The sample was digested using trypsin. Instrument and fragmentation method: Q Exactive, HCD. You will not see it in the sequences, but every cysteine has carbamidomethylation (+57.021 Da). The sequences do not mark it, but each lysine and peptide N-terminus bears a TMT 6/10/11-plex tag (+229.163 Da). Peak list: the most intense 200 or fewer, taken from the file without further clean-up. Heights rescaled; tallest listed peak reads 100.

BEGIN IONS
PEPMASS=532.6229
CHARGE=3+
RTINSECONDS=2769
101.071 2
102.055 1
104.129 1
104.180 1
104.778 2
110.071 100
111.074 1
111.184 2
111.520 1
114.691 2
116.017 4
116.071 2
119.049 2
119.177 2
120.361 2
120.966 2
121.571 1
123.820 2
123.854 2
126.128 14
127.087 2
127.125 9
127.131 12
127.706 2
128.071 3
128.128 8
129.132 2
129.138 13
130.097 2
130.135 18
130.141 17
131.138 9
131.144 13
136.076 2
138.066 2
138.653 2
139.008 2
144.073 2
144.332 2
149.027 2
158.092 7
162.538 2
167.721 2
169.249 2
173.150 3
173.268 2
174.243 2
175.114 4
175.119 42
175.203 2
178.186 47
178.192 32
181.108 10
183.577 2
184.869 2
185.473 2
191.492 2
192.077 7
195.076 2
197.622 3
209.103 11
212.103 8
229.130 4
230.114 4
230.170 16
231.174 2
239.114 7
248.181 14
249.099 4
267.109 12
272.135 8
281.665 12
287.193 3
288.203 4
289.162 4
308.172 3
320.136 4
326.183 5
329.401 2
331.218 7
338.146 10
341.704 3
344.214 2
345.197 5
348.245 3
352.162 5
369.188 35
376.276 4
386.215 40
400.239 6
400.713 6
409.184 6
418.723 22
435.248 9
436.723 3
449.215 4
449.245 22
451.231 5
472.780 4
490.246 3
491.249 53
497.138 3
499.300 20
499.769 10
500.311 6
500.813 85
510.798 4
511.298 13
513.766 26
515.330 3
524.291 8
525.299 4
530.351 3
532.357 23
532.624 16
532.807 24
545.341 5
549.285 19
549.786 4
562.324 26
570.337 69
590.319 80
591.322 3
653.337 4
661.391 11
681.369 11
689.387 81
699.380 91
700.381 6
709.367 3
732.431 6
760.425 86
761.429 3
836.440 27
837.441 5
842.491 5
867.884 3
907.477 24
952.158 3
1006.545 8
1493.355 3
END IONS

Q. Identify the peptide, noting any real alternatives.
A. TCVVAHEALPNR
Posterior probability: 0.99

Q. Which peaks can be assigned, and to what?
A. 110.07 immonium H, 699.38 y6, 760.43 b5, 689.39 b4, 590.32 b3, 570.34 y5, 491.25 b2, 175.12 y1, 386.22 y3, 369.19 y3-17, 836.44 y7, 562.32 a3, 513.77 b7(2+), 907.48 y8, 449.25 b6(2+), 418.72 y7(2+), 499.30 y4, 549.29 b8(2+), 130.14 reporter, 130.14 reporter, 532.62 parent(3+), 230.17 tag ion, 126.13 reporter, 131.14 reporter, 129.14 reporter, 267.11 internal HE, 127.13 reporter, 661.39 a4, 209.10 internal AH, 681.37 y6-18, 181.11 internal AH-28, 338.15 internal AHE, 131.14 reporter, 127.13 reporter, 212.10 internal PN, 128.13 reporter, 1006.55 y9, 272.14 y2-17, 331.22 b1, 239.11 internal HE-28, 158.09 y1-17, 700.38 y6+i, 732.43 a5, 409.18 internal AHEA, 451.23 internal HEAL, 837.44 y7+i, 320.14 internal AHE-18, 249.10 internal HE-18, 549.79 b8(2+)+i, 289.16 y2, 761.43 b5+i, 591.32 b3+i, 308.17 internal VAH, 231.17 tag ion+i, 129.13 reporter, 102.06 immonium E, 111.07 immonium H+i

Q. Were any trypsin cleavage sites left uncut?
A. No, none.